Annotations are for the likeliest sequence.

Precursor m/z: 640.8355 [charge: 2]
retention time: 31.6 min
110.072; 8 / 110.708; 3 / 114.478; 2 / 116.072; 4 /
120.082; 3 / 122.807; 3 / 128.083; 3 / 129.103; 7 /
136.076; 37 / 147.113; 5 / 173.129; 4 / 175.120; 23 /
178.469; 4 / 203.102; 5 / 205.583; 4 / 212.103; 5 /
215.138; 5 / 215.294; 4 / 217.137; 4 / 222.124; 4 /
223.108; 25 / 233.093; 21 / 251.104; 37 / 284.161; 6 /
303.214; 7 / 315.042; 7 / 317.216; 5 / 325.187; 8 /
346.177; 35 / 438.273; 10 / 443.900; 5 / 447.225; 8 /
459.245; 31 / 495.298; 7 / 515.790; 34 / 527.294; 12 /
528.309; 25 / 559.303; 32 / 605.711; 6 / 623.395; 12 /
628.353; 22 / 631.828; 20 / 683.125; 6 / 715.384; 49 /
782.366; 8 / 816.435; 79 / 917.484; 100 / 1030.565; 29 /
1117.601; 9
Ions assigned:
y8: 917.484
y7: 816.435
y6: 715.384
b2: 251.104
imm Y: 136.076
b3-H2O: 346.177
y9²⁺: 515.790
y10²⁺: 559.303
y8²⁺: 459.245
y9: 1030.565
a2: 223.108
y1: 175.120
y5: 628.353
b2-H2O: 233.093
precursor-H2O²⁺: 631.828
y10: 1117.601
imm H: 110.072
b4-H2O: 447.225
y2: 303.214
int(TT): 203.102
int(LT): 215.138
Peptide call: YSLTTSSTHKR
Certainty: 99%
Alternatives: none found
Elemental formula: C54H89N17O19; Calculated mass: 1279.6521 Da; Mass error: +3.4 ppm

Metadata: Sampled organism(s): Homo sapiens. Precursor fragmentation: HCD.